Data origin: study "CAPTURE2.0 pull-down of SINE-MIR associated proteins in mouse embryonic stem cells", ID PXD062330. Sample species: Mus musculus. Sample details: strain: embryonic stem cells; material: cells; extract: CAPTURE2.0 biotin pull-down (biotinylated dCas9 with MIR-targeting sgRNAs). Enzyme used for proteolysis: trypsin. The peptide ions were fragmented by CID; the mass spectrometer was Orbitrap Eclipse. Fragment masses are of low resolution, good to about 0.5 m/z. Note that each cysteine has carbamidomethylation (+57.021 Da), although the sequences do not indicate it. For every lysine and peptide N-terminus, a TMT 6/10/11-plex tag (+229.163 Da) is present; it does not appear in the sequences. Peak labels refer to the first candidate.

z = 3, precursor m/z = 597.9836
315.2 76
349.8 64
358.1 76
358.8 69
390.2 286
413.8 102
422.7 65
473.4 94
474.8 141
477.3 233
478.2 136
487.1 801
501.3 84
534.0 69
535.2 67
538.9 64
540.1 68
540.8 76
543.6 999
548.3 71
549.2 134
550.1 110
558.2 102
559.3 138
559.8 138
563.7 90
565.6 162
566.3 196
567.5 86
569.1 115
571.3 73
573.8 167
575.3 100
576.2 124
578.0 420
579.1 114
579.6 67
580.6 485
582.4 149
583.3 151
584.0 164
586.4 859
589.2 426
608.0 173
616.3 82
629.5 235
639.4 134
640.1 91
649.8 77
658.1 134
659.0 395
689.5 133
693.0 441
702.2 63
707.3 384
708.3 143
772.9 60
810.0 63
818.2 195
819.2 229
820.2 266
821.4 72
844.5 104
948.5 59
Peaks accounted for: 390.2 -> y3, 477.3 -> y4, 578.0 -> y5, 707.3 -> y6, 820.2 -> y7, 948.5 -> y8, 474.8 -> y8++, 538.9 -> y9++, 582.4 -> y10++, 501.3 -> b3, 629.5 -> b4, 844.5 -> b6, 487.1 -> b7++, 543.6 -> b8++, 608.0 -> b9++, 693.0 -> b11-H2O++, 473.4 -> a3, 579.1 -> y5 isotope, 708.3 -> y6 isotope, 821.4 -> y7 isotope
Putative peptide: TVAQSQQLETSSQR, confident
Chemical formula: C70[13C]4H127N22[15N]O28 | Monoisotopic mass: 1790.9325 Da | Bonds covered: 9 of 13 | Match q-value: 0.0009 | Species: Mus musculus